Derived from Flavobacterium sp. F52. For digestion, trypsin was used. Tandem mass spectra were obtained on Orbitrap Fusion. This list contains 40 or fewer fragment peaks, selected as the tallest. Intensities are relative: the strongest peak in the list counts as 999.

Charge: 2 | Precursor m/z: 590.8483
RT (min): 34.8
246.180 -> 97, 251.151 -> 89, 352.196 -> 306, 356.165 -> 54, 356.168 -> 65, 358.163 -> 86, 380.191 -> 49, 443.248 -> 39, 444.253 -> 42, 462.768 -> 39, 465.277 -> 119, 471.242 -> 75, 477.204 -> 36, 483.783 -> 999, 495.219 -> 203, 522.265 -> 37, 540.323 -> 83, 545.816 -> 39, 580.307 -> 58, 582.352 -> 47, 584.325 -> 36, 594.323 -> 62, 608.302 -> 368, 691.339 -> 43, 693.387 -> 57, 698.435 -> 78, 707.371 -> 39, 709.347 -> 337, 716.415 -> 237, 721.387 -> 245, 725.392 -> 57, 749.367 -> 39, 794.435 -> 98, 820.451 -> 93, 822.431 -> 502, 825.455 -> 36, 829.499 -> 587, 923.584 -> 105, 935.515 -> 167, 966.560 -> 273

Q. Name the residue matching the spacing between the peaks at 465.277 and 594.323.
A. Observed 129.046, residue mass 129.043, matched to glutamate (E).

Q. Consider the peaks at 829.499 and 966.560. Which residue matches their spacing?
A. The two peaks differ by 137.061; this matches histidine (H), residue mass 137.059.

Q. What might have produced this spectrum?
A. TIHLEDLIVK [99%]

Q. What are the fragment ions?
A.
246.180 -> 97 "y2", 251.151 -> 89 "int. IH", 352.196 -> 306 "b3", 356.165 -> 54 "?", 356.168 -> 65 "?", 358.163 -> 86 "?", 380.191 -> 49 "int. HLE", 443.248 -> 39 "?", 444.253 -> 42 "?", 462.768 -> 39 "?", 465.277 -> 119 "b4", 471.242 -> 75 "int. LEDL", 477.204 -> 36 "?", 483.783 -> 999 "y8^2", 495.219 -> 203 "int. HLED", 522.265 -> 37 "?", 540.323 -> 83 "y9^2", 545.816 -> 39 "?", 580.307 -> 58 "?", 582.352 -> 47 "?", 584.325 -> 36 "?", 594.323 -> 62 "b5", 608.302 -> 368 "?", 691.339 -> 43 "b6-H2O", 693.387 -> 57 "?", 698.435 -> 78 "?", 707.371 -> 39 "?", 709.347 -> 337 "b6", 716.415 -> 237 "y6", 721.387 -> 245 "?", 725.392 -> 57 "?", 749.367 -> 39 "?", 794.435 -> 98 "a7", 820.451 -> 93 "?", 822.431 -> 502 "b7", 825.455 -> 36 "?", 829.499 -> 587 "y7", 923.584 -> 105 "?", 935.515 -> 167 "b8", 966.560 -> 273 "y8"